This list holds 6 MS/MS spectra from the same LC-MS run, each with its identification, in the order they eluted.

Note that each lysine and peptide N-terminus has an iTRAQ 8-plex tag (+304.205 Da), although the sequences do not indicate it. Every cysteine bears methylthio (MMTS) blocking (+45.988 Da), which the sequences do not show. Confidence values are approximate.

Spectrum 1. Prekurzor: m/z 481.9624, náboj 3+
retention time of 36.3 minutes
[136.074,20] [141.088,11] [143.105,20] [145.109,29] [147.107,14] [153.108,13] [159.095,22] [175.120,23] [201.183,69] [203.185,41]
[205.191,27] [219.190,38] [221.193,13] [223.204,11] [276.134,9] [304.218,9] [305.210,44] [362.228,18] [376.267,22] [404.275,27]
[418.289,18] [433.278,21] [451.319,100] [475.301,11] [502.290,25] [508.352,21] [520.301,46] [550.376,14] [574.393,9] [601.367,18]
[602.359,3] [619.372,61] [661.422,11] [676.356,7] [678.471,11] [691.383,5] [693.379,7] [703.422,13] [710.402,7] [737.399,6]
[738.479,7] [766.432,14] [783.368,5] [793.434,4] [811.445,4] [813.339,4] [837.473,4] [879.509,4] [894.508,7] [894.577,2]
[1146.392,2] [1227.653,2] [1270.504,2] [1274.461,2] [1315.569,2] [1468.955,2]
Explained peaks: 451.319: y1+, 550.376: y2+, 362.228: b1+, 433.278: b2+, 520.301: b3+, 619.372: b4+, 766.432: b5+, 894.508: b6+, 661.422: y3-NH3+, 502.290: b3-H2O+, 601.367: b4-H2O+, 305.210: cleaved tag
Suggested sequence: GASVFQVK
Probability: 99%
Runners-up: nothing close

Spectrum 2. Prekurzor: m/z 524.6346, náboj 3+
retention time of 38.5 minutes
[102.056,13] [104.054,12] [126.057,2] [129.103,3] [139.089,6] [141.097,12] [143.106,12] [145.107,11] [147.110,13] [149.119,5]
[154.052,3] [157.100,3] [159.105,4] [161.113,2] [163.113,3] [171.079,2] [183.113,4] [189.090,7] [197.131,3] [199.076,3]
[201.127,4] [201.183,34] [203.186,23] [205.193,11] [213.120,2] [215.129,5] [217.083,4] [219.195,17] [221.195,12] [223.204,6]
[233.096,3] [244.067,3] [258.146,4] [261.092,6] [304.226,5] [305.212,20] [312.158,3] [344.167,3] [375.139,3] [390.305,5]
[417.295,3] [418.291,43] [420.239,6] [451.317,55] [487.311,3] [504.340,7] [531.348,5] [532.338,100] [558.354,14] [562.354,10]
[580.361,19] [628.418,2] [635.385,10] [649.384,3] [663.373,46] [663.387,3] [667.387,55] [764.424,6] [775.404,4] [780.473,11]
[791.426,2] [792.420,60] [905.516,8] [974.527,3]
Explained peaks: 451.317: y1+, 580.361: y2+, 667.387: y3+, 780.473: y4+, 418.291: b1+, 532.338: b2+, 663.387: b3+, 792.420: b4+, 905.516: b5+, 562.354: y2-H2O+, 649.384: y3-H2O+, 775.404: b4-NH3+, 974.527: b6-H2O+, 390.305: a1+, 504.340: a2+, 635.385: a3+, 764.424: a4+, 217.083: SE internal, 104.054: immonium M, 305.212: cleaved tag
Suggested sequence: LNMELSEK
Probability: 99%
Runners-up: nothing close

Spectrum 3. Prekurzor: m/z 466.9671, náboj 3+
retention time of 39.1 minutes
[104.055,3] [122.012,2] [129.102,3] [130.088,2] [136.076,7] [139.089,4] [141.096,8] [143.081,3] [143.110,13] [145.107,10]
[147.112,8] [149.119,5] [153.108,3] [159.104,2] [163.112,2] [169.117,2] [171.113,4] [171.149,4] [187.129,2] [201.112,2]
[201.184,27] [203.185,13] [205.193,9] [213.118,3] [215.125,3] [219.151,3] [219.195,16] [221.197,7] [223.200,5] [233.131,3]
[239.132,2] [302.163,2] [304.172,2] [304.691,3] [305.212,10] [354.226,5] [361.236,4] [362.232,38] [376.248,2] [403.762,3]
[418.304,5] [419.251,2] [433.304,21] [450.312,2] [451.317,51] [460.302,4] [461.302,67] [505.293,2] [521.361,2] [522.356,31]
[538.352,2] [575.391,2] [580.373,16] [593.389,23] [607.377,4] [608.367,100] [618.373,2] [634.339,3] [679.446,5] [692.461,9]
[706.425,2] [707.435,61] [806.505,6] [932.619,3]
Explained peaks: 451.317: y1+, 522.356: y2+, 593.389: y3+, 692.461: y4+, 362.232: b1+, 461.302: b2+, 608.367: b3+, 707.435: b4+, 806.505: b5+, 433.304: a2+, 580.373: a3+, 679.446: a4+, 143.081: AA internal, 171.113: VA internal, 305.212: cleaved tag
Suggested sequence: GVFVVAAK
Probability: 99%
Runners-up: nothing close

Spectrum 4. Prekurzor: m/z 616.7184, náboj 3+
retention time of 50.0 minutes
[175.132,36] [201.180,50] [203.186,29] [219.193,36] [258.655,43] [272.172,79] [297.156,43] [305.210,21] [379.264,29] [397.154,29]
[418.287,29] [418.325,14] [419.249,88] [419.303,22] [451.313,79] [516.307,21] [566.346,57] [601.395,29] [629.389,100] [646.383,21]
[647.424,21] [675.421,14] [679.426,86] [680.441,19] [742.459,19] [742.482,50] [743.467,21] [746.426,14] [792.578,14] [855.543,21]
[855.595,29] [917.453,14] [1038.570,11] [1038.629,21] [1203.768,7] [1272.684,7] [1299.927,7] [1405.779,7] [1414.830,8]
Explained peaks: 451.313: y1+, 566.346: y2+, 679.426: y3+, 419.249: b1+, 516.307: b2+, 629.389: b3+, 742.482: b4+, 1038.629: b7-H2O+, 601.395: a3+, 305.210: cleaved tag
Suggested sequence: NPLIINSIIDK
Probability: 99%
Runners-up: nothing close

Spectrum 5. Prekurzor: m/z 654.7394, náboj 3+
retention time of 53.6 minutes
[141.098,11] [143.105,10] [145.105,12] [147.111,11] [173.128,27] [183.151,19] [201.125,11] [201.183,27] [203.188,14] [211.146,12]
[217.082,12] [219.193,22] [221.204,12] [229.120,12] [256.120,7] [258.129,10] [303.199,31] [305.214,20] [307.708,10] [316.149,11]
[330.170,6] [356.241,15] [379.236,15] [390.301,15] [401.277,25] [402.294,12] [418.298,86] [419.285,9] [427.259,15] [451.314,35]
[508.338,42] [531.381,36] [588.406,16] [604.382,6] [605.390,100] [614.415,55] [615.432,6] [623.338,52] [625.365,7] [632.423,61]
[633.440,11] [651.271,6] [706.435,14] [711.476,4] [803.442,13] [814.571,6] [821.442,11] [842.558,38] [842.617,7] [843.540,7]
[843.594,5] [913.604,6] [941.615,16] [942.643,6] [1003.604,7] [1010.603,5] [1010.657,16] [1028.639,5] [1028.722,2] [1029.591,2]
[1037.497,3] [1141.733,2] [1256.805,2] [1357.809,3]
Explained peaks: 451.314: y1+, 508.338: y2+, 605.390: y3+, 303.199: y3++, 706.435: y4+, 418.298: b1+, 531.381: b2+, 632.423: b3+, 842.558: b5+, 941.615: b6+, 1028.639: b7+, 1141.733: b8+, 1357.809: b10+, 803.442: y5-H2O+, 614.415: b3-H2O+, 711.476: b4-H2O+, 1010.657: b7-H2O+, 390.301: a1+, 217.082: DT internal, 316.149: SLD internal
Suggested sequence: ILTPLVSLDTPGK
Probability: 99%
Runners-up: nothing close

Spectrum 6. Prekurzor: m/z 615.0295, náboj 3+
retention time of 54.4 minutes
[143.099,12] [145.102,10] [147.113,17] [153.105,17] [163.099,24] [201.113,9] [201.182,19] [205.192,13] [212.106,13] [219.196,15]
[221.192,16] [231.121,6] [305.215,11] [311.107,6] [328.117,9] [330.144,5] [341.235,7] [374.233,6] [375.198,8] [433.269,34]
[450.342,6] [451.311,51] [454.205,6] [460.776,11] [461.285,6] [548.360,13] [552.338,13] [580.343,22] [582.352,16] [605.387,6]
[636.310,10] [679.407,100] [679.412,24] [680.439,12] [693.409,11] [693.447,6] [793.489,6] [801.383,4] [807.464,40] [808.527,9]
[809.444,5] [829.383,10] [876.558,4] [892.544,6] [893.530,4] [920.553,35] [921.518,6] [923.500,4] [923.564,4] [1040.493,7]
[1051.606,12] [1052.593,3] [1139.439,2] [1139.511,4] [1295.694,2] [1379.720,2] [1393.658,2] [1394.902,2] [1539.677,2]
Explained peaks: 451.311: y1+, 582.352: y2+, 679.412: y3+, 433.269: b1+, 580.343: b2+, 807.464: b4+, 920.553: b5+, 1051.606: b6+, 552.338: a2+, 305.215: cleaved tag
Suggested sequence: QFINLMLPMK
Probability: 99%
Runners-up: nothing close

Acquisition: Biological source: Homo sapiens. The study examines how the proteome of the human lung adenocarcinoma cell line Calu-3 changes on SARS-CoV-2 infection. Infection was done with and without calpeptin, a cysteine protease inhibitor that acts on the viral protease Mpro and on host cathepsin L and calpain. Each sample was fractionated, apparently by cation exchange, and the fractions were analysed by LC-MS/MS. Conditions of this sample: strain: Calu-3; material: cells. Protein cleavage by trypsin. Source instrument: TripleTOF 5600.